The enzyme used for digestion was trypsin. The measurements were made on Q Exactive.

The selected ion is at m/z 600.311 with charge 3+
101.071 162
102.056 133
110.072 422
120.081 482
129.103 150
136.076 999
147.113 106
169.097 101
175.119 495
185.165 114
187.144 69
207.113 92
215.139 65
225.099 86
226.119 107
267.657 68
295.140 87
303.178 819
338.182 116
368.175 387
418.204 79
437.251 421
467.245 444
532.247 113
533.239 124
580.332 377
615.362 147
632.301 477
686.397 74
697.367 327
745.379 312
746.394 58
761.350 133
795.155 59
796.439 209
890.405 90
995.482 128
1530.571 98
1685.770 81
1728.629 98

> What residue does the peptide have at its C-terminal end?
That is arginine (R).

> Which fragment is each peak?
y1 +R (175.12) | y5 (532.25) | y7 +QT (761.35) | y8 +E (890.41) | b2 +HS (225.10) | b3 +L (338.18) | b4 +V (437.25) | b5²⁺ +P (267.66) | b6 +Y (697.37) | b7 +V (796.44) | Imm-Q (101.07) | Imm-E (102.06) | Imm-H (110.07) | Imm-Y (136.08)

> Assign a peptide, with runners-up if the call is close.
* HSLVPYVIEQTGNGER, probability 98%

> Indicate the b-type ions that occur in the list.
b2, b3, b4, b5, b6 and b7.